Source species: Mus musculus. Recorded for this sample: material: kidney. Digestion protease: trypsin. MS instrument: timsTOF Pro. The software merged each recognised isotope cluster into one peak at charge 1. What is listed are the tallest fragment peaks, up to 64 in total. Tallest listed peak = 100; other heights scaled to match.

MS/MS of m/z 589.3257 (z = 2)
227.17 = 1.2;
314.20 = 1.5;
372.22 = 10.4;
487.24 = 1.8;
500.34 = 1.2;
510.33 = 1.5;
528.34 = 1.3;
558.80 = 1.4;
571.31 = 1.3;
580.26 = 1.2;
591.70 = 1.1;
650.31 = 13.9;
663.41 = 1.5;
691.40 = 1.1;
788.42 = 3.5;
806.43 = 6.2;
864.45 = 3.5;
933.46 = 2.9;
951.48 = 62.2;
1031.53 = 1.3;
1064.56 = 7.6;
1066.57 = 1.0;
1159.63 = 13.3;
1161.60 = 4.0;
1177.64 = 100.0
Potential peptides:
1) LLSK[hydroxyisobutyryl]YDPQK - 0.90
Modified residues: hydroxyisobutyrylation on K4; Elemental formula: C54H88N12O17; Error: -1.9 ppm; Explained intensity: 90%; Bonds covered: 7 of 8; Protein match: Calponin-2 (Cnn2, Q08093); Species: Mus musculus; Observed mass: 1176.637 Da; Order taken from the database: P7-Q8
Fragment matches: {"precursor+": 1177.64, "y7+": 951.48, "y5+": 650.31, "y3+": 372.22, "y8+": 1064.56, "b6+": 806.43, "y6+": 864.45, "b6-H2O+": 788.42, "y7-H2O+": 933.46, "y4+": 487.24, "a5+": 663.41, "b4-H2O+": 510.33, "b4+": 528.34, "b8+": 1031.53, "internal SK[hydroxyisobutyryl]YD": 580.26, "b2+": 227.17, "a4+": 500.34, "b5+": 691.40}